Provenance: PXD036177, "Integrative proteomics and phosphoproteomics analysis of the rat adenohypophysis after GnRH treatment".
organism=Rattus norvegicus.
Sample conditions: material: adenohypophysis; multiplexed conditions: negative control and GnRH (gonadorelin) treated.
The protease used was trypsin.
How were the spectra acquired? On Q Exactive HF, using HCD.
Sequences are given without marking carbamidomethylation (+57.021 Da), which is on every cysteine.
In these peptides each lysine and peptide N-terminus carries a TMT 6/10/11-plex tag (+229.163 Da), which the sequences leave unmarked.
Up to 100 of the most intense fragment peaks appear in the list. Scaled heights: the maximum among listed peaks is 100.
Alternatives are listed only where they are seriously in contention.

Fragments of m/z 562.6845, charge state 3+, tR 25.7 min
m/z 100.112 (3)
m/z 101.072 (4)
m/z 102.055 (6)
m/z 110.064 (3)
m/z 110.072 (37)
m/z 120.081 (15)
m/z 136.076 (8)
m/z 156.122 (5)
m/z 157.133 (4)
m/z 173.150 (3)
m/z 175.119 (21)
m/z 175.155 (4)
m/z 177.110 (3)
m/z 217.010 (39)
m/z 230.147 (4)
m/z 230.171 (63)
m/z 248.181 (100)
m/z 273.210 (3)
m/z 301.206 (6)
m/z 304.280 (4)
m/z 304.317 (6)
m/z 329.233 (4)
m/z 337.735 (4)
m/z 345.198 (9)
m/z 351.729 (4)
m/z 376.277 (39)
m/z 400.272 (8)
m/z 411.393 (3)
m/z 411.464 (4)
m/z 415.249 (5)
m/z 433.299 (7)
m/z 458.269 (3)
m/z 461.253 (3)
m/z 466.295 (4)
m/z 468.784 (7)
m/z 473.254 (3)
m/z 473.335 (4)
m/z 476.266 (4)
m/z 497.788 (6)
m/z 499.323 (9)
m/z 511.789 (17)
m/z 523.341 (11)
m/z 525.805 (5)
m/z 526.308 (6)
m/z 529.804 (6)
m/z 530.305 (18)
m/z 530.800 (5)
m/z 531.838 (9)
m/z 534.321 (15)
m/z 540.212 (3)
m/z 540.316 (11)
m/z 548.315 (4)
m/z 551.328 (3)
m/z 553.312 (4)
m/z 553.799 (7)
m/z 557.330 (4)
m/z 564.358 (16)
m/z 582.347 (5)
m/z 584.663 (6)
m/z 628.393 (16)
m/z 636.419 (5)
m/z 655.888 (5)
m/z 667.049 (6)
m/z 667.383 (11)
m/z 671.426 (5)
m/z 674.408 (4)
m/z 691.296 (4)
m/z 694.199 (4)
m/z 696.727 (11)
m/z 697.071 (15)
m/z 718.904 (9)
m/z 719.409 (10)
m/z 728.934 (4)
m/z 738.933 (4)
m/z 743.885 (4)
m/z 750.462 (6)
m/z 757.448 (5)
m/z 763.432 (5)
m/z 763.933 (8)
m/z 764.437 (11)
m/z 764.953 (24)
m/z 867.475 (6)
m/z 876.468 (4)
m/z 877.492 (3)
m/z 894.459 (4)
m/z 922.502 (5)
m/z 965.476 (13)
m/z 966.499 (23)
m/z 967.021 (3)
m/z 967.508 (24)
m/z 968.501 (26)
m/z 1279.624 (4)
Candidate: DKPHNIFK
Certainty: 99%
Alternative assignments: nothing close
Elemental formula: C70[13C]12H131N16[15N]3O18; Calculated monoisotopic mass: 1685.0233 Da; Mass error: +5.0 ppm; Bond coverage: 6 of 7; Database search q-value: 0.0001
What each peak is: y1 376.277; y2 523.341; y3 636.419; y4 750.462; y7++ 671.426; b1 345.198; b2++ 351.729; b4++ 468.784; b5++ 525.805; b6++ 582.347; b7++ 655.888; imm. H 110.072; imm. F 120.081; cleaved tag 230.171; b5++ M+1 526.308